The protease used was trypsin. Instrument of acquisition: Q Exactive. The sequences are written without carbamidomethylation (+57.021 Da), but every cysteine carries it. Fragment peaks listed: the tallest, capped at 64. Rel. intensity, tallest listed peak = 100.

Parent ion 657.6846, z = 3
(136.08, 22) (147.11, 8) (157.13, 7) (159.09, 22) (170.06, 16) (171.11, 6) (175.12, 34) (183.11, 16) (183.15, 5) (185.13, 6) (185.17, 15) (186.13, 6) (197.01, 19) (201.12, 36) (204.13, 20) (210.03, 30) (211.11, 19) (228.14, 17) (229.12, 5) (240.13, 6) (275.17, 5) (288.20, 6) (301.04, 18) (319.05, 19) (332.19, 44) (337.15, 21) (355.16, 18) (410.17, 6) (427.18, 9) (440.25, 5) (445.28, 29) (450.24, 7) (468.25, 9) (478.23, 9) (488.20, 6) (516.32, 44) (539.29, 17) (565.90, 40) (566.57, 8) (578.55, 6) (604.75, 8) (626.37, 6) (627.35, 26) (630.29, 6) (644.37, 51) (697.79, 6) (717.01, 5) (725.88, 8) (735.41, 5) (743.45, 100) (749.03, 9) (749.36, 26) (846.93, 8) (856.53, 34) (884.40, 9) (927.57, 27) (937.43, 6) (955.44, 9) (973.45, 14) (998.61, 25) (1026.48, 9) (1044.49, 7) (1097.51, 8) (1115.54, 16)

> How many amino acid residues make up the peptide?
Its length is 21 residues.

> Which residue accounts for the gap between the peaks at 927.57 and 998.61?
The residue matching the gap of 71.04 is alanine (A), residue mass 71.04.

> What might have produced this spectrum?
EVGSIAEDTAAAIVQALGAGK
Certainty: firm
Alternatives: none

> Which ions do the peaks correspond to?
147.11 is y1; 204.13 is y2; 275.17 is y3; 332.19 is y4; 445.28 is y5; 516.32 is y6; 644.37 is y7; 743.45 is y8; 856.53 is y9; 927.57 is y10; 998.61 is y11; 229.12 is b2; 973.45 is b10; 1044.49 is b11; 1115.54 is b12; 186.13 is y2-H2O; 627.35 is y7-NH3; 211.11 is b2-H2O; 355.16 is b4-H2O; 468.25 is b5-H2O; 539.29 is b6-H2O; 884.40 is b9-H2O; 955.44 is b10-H2O; 1026.48 is b11-H2O; 1097.51 is b12-H2O; 201.12 is a2; 157.13 is IA-CO internal; 171.11 is LG internal; 185.13 is IA internal; 228.14 is VQ internal